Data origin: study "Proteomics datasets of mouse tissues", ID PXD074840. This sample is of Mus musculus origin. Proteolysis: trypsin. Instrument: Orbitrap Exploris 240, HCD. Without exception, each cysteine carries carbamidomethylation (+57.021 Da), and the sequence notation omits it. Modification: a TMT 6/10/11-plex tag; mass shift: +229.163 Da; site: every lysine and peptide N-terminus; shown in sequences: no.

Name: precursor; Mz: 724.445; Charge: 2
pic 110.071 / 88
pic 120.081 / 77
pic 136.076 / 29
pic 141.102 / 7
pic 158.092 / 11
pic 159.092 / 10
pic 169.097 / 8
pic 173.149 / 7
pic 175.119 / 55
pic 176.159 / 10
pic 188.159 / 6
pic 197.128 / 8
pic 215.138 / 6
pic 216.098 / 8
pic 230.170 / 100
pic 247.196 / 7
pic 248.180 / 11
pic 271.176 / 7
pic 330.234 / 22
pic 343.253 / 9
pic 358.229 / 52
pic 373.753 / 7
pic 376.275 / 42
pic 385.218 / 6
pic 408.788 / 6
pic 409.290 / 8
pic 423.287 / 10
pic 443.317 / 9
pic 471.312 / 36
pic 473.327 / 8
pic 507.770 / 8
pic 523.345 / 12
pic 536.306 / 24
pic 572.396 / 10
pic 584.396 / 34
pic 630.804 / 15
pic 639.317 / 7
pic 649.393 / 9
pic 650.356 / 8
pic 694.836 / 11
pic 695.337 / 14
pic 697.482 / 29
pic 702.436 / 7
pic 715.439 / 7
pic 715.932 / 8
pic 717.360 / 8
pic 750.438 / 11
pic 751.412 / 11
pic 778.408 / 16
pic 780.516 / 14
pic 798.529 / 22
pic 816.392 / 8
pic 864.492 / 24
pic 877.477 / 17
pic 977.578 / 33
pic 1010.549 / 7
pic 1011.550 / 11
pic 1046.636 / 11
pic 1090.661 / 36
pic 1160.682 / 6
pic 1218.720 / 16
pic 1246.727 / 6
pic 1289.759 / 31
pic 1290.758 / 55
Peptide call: QIILTFTNLR - 99%
Chemical formula: C64[13C]4H115N16[15N]O17
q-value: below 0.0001
Protein match: Cubilin (Cubn, Q9JLB4)
Location: 2489-2498
Precursor neutral mass: 1446.875 Da
Residues the ladder does not order: F6-T7
Assignments: {"120.081": "immonium F", "158.092": "y1-NH3", "175.119": "y1", "197.128": "internal LT-H2O", "215.138": "internal LT", "216.098": "internal TN", "230.170": "tag ion", "271.176": "y2-NH3", "330.234": "a1", "358.229": "b1", "385.218": "y3-NH3", "443.317": "a2", "471.312": "b2", "584.396": "b3", "650.356": "y5", "697.482": "b4", "715.439": "prec-H2O²⁺", "715.932": "prec-NH3²⁺", "751.412": "y6", "780.516": "b5-H2O", "798.529": "b5", "864.492": "y7", "977.578": "y8", "1046.636": "b7", "1090.661": "y9", "1160.682": "b8"}